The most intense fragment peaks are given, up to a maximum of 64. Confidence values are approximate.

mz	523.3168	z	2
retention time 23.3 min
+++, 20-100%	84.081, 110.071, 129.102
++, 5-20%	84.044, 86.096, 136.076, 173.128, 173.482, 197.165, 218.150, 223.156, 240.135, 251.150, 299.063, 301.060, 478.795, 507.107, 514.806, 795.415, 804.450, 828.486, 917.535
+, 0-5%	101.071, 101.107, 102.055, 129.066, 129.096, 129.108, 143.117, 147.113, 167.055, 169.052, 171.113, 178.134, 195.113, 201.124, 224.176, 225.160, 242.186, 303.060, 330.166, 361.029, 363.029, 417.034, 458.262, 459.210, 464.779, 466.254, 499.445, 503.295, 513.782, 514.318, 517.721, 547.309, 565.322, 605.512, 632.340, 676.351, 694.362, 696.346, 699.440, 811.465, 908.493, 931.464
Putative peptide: KLKESLEKA (high)
Formula: C46H84N12O15
Error: +1.1 ppm
Share of listed intensity explained: 41%
Cleavages seen: 7 of 8
Organism: Homo sapiens
Neutral mass: 1044.619 Da
Order taken from the database: S5-L6
Fragment matches: 84.08: K-NH3 immonium, 828.49: b(7), 86.10: L/I immonium, 218.15: y(2), 917.54: y(8), 804.45: y(7), 478.80: b(8) 2+, 514.81: prec-NH3 2+, 84.04: E-H2O immonium, 201.12: y(2)-NH3, 699.44: b(6), 242.19: b(2), 101.11: a(1), 547.31: y(5), 225.16: b(2)-NH3, 676.35: y(6), 102.06: E immonium, 458.26: int. LKES, 459.21: int. ESLE, 330.17: y(3)-NH3, 224.18: b(2)-H2O, 811.47: b(7)-NH3

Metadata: Species of origin: Homo sapiens. Experimental condition: run type: fraction series; strain: SK-N-MC expressing HLA-A*02:01; material: cells; health: Ewing sarcoma; treatment: interferon gamma; dose: 100 IU/mL; time: 24 h; extract: HLA class I peptides (bb7.2 immunoprecipitation); fraction: 10. No protease digestion was performed before the peptides were measured. Recorded with HCD fragmentation (instrument: Orbitrap Fusion).